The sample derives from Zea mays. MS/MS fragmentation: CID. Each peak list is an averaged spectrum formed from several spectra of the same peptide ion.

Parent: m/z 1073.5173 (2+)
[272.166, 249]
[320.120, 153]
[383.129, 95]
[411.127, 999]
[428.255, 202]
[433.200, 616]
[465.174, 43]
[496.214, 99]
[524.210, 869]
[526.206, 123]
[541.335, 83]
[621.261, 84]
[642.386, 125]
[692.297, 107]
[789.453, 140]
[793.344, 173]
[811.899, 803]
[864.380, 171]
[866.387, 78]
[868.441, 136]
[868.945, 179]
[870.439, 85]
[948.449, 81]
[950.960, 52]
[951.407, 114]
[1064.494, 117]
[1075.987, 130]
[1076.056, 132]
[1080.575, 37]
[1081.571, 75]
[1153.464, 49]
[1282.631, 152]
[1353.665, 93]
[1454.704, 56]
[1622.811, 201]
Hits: {"SYC[Carbamidomethyl]IPATASDSGFFTLGVPR": "99%"}
Formula: C96H144N24O30S; Calculated monoisotopic mass: 2145.0201 Da
Identified fragments: y2 at 272.166, a3 at 383.129, b3 at 411.127, y4 at 428.255, a4 at 496.214, b4 at 524.210, y5 at 541.335, b5 at 621.261, y6 at 642.386, b6 at 692.297, y7 at 789.453, b7 at 793.344, y16^2 at 811.899, b8 at 864.380, y17^2 at 868.441, y17^2 M+1 at 868.945, y18^2 at 948.449, b9 at 951.407, precursor-H2O^2 at 1064.494, y10 at 1080.575, b11 at 1153.464, y12 at 1282.631, y13 at 1353.665, y14 at 1454.704, y16 at 1622.811